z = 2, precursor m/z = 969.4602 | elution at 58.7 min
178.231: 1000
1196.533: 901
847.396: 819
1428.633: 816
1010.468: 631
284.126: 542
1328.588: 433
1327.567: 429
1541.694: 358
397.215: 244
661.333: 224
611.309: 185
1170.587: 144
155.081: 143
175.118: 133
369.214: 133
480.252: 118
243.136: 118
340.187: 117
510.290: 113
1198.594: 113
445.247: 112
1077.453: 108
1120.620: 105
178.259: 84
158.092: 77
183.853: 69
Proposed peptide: GPELLTMW(ox)FGESEGNVR
Estimated confidence: 0.70
Lower-ranked matches: GPELLTM(ox)WFGESEGNVR, probability 0.30
Too few site-determining ions to place the modification firmly.
Assignments, taking the likeliest candidate: y1 = 175.118; y4 = 445.247; y6 = 661.333; y8 = 847.396; y10 = 1196.533; y11 = 1327.567; y12 = 1428.633; y13 = 1541.694; b2 = 155.081; b3 = 284.126; b4 = 397.215; b5 = 510.290; y1-NH3 = 158.092; a4 = 369.214; int(PEL) = 340.187

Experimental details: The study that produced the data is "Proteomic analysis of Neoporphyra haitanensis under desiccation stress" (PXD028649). Organism of origin: Pyropia haitanensis. Freeze-dried thalli lysed in SDT buffer, acetone-precipitated, trypsin-digested, desalted; peptides fractionated and analysed by nano-LC (Easy-nLC 1200, PepMap C18) MS/MS on an Orbitrap Fusion Lumos; label-free quantification. Recorded for this sample: material: thalli; treatment: hydrated (control). Digested with trypsin. Spectra from Orbitrap Fusion Lumos, fragmentation method HCD.